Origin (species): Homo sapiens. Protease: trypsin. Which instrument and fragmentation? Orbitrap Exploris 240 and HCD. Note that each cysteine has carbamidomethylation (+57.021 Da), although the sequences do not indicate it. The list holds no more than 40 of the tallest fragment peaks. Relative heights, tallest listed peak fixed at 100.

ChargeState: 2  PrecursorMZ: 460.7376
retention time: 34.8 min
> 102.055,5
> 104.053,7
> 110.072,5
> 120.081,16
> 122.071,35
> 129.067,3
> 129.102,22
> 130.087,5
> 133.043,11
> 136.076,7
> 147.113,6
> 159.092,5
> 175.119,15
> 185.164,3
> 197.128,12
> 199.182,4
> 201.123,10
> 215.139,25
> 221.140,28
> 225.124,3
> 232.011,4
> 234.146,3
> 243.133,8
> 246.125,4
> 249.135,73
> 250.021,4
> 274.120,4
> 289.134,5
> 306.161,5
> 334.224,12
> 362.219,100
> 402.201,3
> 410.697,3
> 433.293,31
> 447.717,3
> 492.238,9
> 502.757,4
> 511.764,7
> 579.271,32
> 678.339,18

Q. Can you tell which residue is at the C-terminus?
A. That is arginine (R).

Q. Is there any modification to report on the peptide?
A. Nope.

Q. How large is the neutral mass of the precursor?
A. Result 919.461 Da; calc: (m/z − 1.00728) × 2.

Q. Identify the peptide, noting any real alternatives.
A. {"ELVSWMR": 0.99}

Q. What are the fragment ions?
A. y4 = 579.271, a2 = 215.139, y5 = 678.339, y1 = 175.119, y3 = 492.238, b2 = 243.133, imm M = 104.053, y2 = 306.161, imm W = 159.092, y2-NH3 = 289.134, a1 = 102.055, b2-H2O = 225.124

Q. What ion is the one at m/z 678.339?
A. The peak at m/z 678.339 is y5: the last 5 residues (VSWMR), charge 1+.

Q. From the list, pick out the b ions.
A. b2.

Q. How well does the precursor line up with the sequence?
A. The deviation from the calculated m/z of 460.7366 is +2.3 ppm.